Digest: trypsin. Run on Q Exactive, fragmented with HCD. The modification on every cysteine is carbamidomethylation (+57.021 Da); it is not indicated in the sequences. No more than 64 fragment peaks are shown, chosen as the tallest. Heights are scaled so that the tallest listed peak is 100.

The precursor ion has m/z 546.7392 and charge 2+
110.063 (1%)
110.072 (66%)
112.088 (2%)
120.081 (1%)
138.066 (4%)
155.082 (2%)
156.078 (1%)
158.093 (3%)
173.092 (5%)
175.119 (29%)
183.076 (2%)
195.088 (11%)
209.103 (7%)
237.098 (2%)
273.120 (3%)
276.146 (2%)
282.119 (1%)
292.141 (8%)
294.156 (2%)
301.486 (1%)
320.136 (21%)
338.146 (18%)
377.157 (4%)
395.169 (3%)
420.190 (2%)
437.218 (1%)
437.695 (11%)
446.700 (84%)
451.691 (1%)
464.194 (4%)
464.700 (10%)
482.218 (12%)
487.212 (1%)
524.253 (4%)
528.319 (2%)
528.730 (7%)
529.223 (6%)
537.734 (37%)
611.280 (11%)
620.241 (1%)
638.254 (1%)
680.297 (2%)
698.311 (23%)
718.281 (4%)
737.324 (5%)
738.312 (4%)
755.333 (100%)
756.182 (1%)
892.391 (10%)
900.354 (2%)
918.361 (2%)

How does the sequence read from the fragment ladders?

Converting the precursor at m/z 546.7392 (2+) to neutral mass gives 1091.464 Da.

Reading from the C-terminal end, the y series starts at water plus a proton (19.018):
y1 175.119: +156.101 = R
y3 437.218: +262.099 = tentatively D + F, or M + M, order unknown
y4 524.253: +87.035 = S
y5 611.280: +87.027 = S
y6 698.311: +87.031 = S
y7 755.333: +57.022 = G
y8 892.391: +137.058 = H
Subtract the last y ion from the whole peptide (MH+): 200.08 = tentatively A + E, order unknown

The b ions, taken from the N-terminus, build up from a proton (1.007):
b 338.146: +337.139 = residues left unassigned
b 395.169: +57.023 = G
b 918.361: +523.192 = residues left unassigned
Step from the last b ion to MH+ less water: 156.10 = R

These singly charged ions give only part of the sequence: [200.08]HGSSS[262.099]R.

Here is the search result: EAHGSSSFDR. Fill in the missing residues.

Gap 200.08 -> EA (200.080)
Gap 262.099 -> FD (262.095)
The whole peptide comes to 1091.463 Da, against 1091.464 measured.

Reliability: 99%
Annotated peaks: 755.333 = y7, 446.700 = y8²⁺, 110.072 = H immonium, 537.734 = parent-H2O²⁺, 175.119 = y1, 698.311 = y6, 320.136 = b3-H2O, 338.146 = b3, 482.218 = y9²⁺, 437.695 = y8-H2O²⁺, 195.088 = internal HG, 611.280 = y5, 892.391 = y8, 209.103 = internal AH, 737.324 = y7-H2O, 173.092 = a2, 377.157 = b4-H2O, 464.194 = b5-H2O, 524.253 = y4, 738.312 = y7-NH3, 395.169 = b4, 158.093 = y1-NH3, 273.120 = y2-NH3, 680.297 = y6-H2O, 112.088 = R-NH3 immonium, 900.354 = b9-H2O, 918.361 = b9, 183.076 = b2-H2O, 420.190 = y3-NH3, 120.081 = F immonium, 437.218 = y3, 282.119 = internal HGS, 638.254 = b7-H2O